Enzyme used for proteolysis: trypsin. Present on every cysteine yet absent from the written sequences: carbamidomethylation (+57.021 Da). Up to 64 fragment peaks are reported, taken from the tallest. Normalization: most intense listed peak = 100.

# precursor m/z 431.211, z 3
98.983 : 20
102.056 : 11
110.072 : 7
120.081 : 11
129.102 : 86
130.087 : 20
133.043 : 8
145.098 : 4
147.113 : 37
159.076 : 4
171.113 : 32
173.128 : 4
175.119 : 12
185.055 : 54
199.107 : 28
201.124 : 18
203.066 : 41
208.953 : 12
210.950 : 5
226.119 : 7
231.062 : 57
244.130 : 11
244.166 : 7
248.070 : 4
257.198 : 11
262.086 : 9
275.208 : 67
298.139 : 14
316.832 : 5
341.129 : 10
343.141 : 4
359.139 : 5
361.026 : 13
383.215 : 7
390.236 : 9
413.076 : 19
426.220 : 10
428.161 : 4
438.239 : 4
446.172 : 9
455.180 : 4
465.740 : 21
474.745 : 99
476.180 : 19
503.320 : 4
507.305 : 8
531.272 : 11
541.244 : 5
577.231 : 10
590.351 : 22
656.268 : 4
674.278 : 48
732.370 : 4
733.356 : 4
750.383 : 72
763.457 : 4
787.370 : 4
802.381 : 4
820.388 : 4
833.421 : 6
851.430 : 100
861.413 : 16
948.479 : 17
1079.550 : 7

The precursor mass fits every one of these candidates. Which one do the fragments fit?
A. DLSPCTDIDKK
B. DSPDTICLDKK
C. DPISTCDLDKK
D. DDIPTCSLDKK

Candidate D. b and y ions matched: 5 for A, 5 for B, 6 for C and 11 for D.

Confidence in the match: 99%
Ion assignments: 851.43 y7, 474.75 y8²⁺, 129.10 y1-H2O, 750.38 y6, 275.21 y2, 231.06 b2, 674.28 PTCSLD internal, 203.07 a2, 147.11 y1, 171.11 PT-CO internal, 199.11 PT internal, 590.35 y5, 465.74 y8-H2O²⁺, 130.09 y1-NH3, 476.18 CSLD internal, 201.12 SL internal, 948.48 y8, 257.20 y2-H2O, 244.13 DK internal, 341.13 PTC-H2O internal, 426.22 y7²⁺, 262.09 TC internal, 390.24 y3, 446.17 PTCS internal, 133.04 C(cam) immonium, 833.42 y7-H2O, 359.14 PTC internal, 316.83 y8³⁺, 248.07 CS internal, 732.37 y6-H2O, 733.36 y6-NH3, 173.13 SL-CO internal, 503.32 y4